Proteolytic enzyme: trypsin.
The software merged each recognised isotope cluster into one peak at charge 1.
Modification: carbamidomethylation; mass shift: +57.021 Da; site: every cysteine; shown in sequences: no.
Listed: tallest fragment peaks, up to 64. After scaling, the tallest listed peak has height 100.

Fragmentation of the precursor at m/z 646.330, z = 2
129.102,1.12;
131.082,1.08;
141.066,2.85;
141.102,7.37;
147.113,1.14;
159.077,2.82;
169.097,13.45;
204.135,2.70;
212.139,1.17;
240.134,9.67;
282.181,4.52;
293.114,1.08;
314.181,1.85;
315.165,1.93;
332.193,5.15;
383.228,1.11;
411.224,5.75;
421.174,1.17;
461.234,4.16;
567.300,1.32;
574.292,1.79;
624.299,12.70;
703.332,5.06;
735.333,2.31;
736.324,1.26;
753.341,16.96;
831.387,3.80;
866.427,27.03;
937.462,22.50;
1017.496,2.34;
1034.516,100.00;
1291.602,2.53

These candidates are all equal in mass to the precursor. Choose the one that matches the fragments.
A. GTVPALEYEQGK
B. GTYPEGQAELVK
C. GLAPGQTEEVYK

GTVPALEYEQGK, candidate A. b and y ions matched to peaks: 11 for A, 3 for B and 1 for C.

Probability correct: 0.99
What each peak is: 147.113: y1; 204.135: y2; 332.193: y3; 461.234: y4; 624.299: y5; 753.341: y6; 866.427: y7; 937.462: y8; 1034.516: y9; 567.300: y10²⁺; 159.077: b2; 129.102: y1-H2O; 314.181: y3-H2O; 315.165: y3-NH3; 735.333: y6-H2O; 1017.496: y9-NH3; 141.066: b2-H2O; 240.134: b3-H2O; 131.082: a2; 141.102: int. PA-CO; 169.097: int. PA; 282.181: int. PAL; 293.114: int. EY; 411.224: int. PALE; 421.174: int. YEQ; 703.332: int. PALEYE